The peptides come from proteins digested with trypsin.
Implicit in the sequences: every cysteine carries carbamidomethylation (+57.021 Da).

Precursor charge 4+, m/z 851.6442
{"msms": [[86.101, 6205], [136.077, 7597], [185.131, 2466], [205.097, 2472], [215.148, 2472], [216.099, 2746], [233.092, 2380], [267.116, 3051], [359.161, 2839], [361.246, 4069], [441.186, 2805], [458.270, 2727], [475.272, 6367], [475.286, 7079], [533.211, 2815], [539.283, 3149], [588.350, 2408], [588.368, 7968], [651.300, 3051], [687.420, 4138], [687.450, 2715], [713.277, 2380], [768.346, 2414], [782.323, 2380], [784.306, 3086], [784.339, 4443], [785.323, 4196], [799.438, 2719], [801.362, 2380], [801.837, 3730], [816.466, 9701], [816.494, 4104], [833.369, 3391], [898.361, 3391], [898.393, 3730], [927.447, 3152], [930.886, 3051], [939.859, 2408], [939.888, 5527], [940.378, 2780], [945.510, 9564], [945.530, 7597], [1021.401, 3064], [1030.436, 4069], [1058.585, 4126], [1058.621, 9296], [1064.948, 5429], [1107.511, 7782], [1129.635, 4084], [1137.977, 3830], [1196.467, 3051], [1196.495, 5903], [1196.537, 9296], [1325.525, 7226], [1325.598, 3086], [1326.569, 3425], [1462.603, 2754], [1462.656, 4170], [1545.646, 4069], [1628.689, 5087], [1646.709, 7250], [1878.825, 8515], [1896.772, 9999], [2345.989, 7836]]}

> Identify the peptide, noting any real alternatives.
1. DYDRYAPLSDEHTTMTYSQALEEVLNTLK, probability 99%

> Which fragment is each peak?
mz,ion
136.077,imm(Y)
216.099,internal SQ
361.246,y3
441.186,b7^2+
458.270,y4-NH3
475.286,y4
588.368,y5
687.450,y6
713.277,b5
784.339,b6
816.494,y7
898.393,b15^2+
939.888,b16-H2O^2+
940.378,b16-NH3^2+
945.530,y8
1030.436,b17^2+
1058.621,y9
1064.948,b18-H2O^2+
1129.635,y10
1137.977,b19^2+
1196.537,b10
1462.603,b12
1545.646,b13-H2O
1646.709,b14-H2O
1878.825,b16-H2O
1896.772,b16
2345.989,b20

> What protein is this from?
M3 family oligoendopeptidase (EC547_02060, A0AB37V119, Helicobacter pylori), residues 280 to 308; it is shared, with other genes numbering 3.

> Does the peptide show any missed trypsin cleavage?
The enzyme failed to cut after R4, giving a count of 1.